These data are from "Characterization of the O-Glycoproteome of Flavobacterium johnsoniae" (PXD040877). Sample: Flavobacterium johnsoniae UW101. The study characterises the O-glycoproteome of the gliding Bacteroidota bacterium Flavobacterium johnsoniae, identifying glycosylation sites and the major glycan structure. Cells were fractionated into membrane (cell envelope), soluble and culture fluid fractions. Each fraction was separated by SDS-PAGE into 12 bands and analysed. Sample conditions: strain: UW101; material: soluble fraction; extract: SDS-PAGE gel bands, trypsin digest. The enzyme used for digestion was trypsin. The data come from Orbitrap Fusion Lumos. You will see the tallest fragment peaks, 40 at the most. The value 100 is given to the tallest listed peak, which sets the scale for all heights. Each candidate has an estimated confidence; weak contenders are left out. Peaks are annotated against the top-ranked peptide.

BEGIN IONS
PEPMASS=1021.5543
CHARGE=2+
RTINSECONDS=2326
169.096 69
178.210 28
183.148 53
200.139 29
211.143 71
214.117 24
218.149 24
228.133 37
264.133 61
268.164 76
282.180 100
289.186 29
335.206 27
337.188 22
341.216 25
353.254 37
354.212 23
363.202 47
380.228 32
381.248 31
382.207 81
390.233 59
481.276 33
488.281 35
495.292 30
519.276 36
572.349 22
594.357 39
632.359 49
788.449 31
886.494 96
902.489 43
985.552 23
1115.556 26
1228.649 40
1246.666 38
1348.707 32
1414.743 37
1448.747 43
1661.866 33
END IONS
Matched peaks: 218.149 -> y2; 289.186 -> y3; 390.233 -> y4; 519.276 -> y5; 632.359 -> y6; 788.449 -> y8; 902.489 -> y9; 1448.747 -> y15; 1661.866 -> y17; 211.143 -> b2; 282.180 -> b3; 381.248 -> b4; 495.292 -> b5; 594.357 -> b6; 200.139 -> y2-H2O; 183.148 -> a2; 353.254 -> a4; 169.096 -> int PA; 214.117 -> int VN; 228.133 -> int IN; 268.164 -> int PAV; 382.207 -> int PAVN; 481.276 -> int PAVNV
Proposed peptides: {"LPAVNVTGSSTINGVLETAAK": "99%"}
PTMs: none; Molecular formula: C88H152N24O31; Precursor mass error: -5.6 ppm; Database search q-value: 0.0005; Taxon: Flavobacterium johnsoniae; Observed mass: 2041.094 Da; Termini: one end was not made by the enzyme